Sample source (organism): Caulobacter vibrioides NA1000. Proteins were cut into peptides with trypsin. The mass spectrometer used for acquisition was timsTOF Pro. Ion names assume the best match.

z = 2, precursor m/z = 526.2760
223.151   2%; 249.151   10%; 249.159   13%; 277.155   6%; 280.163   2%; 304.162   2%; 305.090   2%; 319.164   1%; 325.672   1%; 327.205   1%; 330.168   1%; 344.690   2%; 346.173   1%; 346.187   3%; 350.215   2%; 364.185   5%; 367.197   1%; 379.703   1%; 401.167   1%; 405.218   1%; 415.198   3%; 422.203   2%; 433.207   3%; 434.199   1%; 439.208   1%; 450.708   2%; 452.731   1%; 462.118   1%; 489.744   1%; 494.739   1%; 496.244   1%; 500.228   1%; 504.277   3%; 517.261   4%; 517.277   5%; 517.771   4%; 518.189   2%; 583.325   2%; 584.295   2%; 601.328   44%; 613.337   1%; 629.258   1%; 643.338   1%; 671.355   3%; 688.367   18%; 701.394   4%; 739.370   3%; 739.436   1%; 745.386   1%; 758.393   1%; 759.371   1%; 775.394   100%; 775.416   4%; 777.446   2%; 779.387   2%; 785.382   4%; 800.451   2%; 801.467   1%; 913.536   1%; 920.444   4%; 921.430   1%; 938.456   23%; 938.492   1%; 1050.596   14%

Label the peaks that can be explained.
{"304.162": "y2", "504.277": "y4", "601.328": "y5", "688.367": "y6", "775.394": "y7", "938.456": "y8", "277.155": "b2", "364.185": "b3", "583.325": "y5-H2O", "920.444": "y8-H2O", "921.430": "y8-NH3", "346.173": "b3-H2O", "433.207": "b4-H2O", "249.159": "a2", "330.168": "int. SIE"}

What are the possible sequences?
LYSSPSIER
Match probability: 0.99

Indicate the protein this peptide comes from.
histidine kinase (CCNA_02587, A0A0H3CAX2), residues 125 to 133.

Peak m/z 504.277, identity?
What appears at m/z 504.277 is y4, namely the last 4 residues (SIER), charge 1+.